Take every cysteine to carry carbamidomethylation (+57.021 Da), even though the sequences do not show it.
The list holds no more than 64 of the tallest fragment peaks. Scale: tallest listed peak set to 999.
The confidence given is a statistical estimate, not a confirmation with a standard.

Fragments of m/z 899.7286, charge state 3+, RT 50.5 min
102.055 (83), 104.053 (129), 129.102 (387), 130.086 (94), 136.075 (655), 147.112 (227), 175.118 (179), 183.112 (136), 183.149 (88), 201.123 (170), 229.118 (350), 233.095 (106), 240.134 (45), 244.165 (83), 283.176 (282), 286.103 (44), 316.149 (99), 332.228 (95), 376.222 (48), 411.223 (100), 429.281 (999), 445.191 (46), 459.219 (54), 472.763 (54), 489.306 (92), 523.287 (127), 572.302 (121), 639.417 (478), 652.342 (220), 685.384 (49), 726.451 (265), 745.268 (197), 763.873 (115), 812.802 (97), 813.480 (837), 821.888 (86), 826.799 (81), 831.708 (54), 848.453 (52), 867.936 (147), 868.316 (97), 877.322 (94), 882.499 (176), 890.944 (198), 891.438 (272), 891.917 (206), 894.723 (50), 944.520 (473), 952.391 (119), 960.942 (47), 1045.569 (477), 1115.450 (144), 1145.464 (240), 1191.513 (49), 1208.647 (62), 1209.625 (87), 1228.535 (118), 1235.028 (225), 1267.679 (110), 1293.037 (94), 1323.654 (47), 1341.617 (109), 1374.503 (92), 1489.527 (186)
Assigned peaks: y1 +K at 147.112 | y3 +GK at 332.228 | y4 +P at 429.281 | y6 +PL at 639.417 | y7 +S at 726.451 | y8 +S at 813.480 | y9 +M at 944.520 | y9++ at 472.763 | y10 +T at 1045.569 | y10++ at 523.287 | y12 +DY at 1323.654 | y16++ at 891.917 | y21++ at 1191.513 | y22++ +S at 1235.028 | b2 +LD at 229.118 | b3 +S at 316.149 | b12 at 1374.503 | b13 +D at 1489.527 | b13++ at 745.268 | b14++ +Y at 826.799 | b15++ +T at 877.322 | y1-H2O at 129.102 | y1-NH3 at 130.086 | b15-H2O++ at 868.316 | a2 at 201.123 | int(TM) at 233.095 | int(PGK) at 283.176 | Imm-E at 102.055 | Imm-M at 104.053 | Imm-Y at 136.075
Top hit: LDSSEMDHSENEDYTMSSPLPGKK
Conf.: 0.99
Modifications: none
Precursor mass error: +2.1 ppm
Cleavages seen: 13 of 23
From protein: Sister chromatid cohesion protein PDS5 homolog B (PDS5B, Q9NTI5)
Location: 1174-1197
Organism: Homo sapiens
Residues the ladder does not order: L1-D2, S4-H8, S9-E12, P19-L20, G22-K23

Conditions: Species sampled: Homo sapiens. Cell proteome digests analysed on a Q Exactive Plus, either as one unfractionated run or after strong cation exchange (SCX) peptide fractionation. Conditions of this sample: method: strong cation exchange fractionation; extract: strong cation exchange peptide fraction; fraction: SCX fraction 4. Proteins were subjected to digestion with trypsin. Ions fragmented via HCD.